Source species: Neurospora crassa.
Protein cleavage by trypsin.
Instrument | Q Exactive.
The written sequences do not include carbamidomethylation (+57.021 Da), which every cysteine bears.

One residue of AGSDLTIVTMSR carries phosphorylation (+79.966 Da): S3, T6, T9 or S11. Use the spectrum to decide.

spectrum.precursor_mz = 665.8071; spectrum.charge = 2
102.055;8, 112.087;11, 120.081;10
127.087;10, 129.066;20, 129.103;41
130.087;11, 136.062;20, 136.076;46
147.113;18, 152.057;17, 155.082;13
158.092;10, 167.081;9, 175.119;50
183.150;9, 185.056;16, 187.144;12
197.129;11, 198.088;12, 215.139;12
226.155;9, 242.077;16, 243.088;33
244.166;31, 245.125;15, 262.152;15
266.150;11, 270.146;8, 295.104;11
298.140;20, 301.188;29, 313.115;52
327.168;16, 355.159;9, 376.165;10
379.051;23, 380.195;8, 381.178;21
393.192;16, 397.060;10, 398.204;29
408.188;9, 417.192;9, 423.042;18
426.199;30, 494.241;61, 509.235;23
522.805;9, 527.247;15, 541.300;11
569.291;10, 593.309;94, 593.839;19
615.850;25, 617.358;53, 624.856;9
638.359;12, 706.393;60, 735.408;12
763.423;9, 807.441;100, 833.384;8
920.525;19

Localized to S3: AGS[Phospho]DLTIVTMSR. y7 at 807.441 and y8 at 920.525 will fit S3 but will not fit T6. y4 at 494.241, y5 at 593.309 and y7 at 807.441 will fit S3 but will not fit T9. y4 at 494.241, y5 at 593.309 and y7 at 807.441: consistent with S3, not with S11.

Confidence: near certain
Labelled peaks:
* 175.12 = y1
* 262.15 = y2
* 393.19 = y3
* 494.24 = y4
* 593.31 = y5
* 706.39 = y6
* 807.44 = y7
* 920.53 = y8
* 129.07 = b2
* 158.09 = y1-NH3
* 245.13 = y2-NH3
* 376.17 = y3-NH3
* 198.09 = b3-H3PO4
* 313.12 = b4-H3PO4
* 426.20 = b5-H3PO4
* 527.25 = b6-H3PO4
* 187.14 = int LT-CO
* 197.13 = int LT-H2O
* 215.14 = int LT
* 112.09 = Imm-R-NH3